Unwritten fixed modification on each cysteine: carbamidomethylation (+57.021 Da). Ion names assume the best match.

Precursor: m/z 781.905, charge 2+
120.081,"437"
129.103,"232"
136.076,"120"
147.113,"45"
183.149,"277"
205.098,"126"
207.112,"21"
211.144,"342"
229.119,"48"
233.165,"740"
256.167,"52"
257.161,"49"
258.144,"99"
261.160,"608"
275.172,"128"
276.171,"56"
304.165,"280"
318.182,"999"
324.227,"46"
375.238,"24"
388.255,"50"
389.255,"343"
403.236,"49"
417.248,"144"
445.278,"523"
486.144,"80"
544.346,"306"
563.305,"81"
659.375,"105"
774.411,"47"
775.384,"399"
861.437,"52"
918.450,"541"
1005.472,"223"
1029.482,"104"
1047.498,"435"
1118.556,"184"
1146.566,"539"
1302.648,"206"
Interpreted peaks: 147.113 -> y(1) | 275.172 -> y(2) | 388.255 -> y(3) | 445.278 -> y(4) | 544.346 -> y(5) | 659.375 -> y(6) | 774.411 -> y(7) | 861.437 -> y(8) | 918.450 -> y(9) | 1047.498 -> y(10) | 1146.566 -> y(11) | 1302.648 -> y(13) | 261.160 -> b(2) | 318.182 -> b(3) | 417.248 -> b(4) | 129.103 -> y(1)-H2O | 257.161 -> y(2)-H2O | 258.144 -> y(2)-NH3 | 1029.482 -> y(10)-H2O | 233.165 -> a(2) | 389.255 -> a(4) | 205.098 -> int. FG | 229.119 -> int. VE | 256.167 -> int. GVV | 304.165 -> int. FGV | 403.236 -> int. FGVV | 120.081 -> immonium F
Sequence: IFGVVEGSDDVGLQK
Confidence: very strong, 99%
Calculated monoisotopic mass: 1561.7988 Da
Neutral mass: 1561.795 Da

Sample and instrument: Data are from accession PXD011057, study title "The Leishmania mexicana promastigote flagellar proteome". Organism: Leishmania mexicana MHOM/GT/2001/U1103. Conditions of this sample: run type: fraction series; time: promastigote stage; material: deflagellated cell bodies; extract: detergent-soluble (1% octylglucoside supernatant); fraction: gel slice 3. Protease used: trypsin. Spectra from Q Exactive.